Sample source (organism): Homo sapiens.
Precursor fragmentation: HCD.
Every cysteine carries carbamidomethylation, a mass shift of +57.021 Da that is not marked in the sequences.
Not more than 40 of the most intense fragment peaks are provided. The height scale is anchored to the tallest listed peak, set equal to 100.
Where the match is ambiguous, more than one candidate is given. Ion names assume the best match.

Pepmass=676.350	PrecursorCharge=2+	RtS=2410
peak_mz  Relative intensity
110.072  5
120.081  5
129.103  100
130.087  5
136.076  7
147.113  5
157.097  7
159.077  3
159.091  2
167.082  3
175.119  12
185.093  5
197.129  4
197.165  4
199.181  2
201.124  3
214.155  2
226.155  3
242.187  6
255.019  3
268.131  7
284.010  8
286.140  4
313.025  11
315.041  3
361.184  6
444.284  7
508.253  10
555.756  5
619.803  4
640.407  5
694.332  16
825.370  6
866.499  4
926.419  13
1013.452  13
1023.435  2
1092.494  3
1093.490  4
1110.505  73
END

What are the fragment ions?
120.081  imm F
157.097  int PS-CO
159.091  imm W
167.082  int PS-H2O
175.119  y1
185.093  int PS
226.155  int KP
242.187  b2
268.131  int PST-H2O
286.140  int PST
361.184  y3
508.253  y4
555.756  y9^2
619.803  y10^2
694.332  y5
825.370  y6
926.419  y7
1013.452  y8
1092.494  y9-H2O
1093.490  y9-H2O iso1
1110.505  y9

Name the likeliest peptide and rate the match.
{"IKPSTMWFGER": "90%"}

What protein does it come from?
Protein artemis (DCLRE1C, Q96SD1), residues 287 to 297.

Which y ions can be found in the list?
y1, y3, y4, y5, y6, y7, y8, y9 and y10.